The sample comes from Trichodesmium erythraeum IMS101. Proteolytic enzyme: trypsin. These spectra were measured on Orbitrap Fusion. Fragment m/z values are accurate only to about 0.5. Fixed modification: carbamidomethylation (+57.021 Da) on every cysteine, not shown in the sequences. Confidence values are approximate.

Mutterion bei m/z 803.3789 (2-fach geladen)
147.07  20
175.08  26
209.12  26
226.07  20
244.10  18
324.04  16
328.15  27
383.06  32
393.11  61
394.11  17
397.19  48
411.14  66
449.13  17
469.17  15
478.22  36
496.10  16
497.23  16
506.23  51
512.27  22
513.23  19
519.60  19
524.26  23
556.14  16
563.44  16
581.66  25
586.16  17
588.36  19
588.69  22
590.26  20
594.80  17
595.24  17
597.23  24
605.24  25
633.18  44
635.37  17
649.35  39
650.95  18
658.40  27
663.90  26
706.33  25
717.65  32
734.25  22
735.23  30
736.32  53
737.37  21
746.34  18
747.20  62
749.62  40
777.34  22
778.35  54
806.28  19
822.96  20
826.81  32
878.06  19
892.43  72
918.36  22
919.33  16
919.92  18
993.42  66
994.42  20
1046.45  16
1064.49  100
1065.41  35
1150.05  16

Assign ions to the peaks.
  147.07 y1+ +Q
  397.19 y3+ +HI
  512.27 y4+ +D
  649.35 y5+ +H
  736.32 y6+ +S
  892.43 y8+ +GV
  993.42 y9+ +T
  497.23 y9++
  1064.49 y10+ +A
  633.18 y12++ +SL
  1046.45 y10-H2O+
  209.12 b2-H2O+
  324.04 b3-H2O+
  411.14 b4-H2O+
  524.26 b5-H2O+
  595.24 b6-H2O+
  737.37 y6+ 13C
  994.42 y9+ 13C
  1065.41 y10+ 13C

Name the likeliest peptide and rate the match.
EPDSLATGVSHDHIQ (prob. 99%)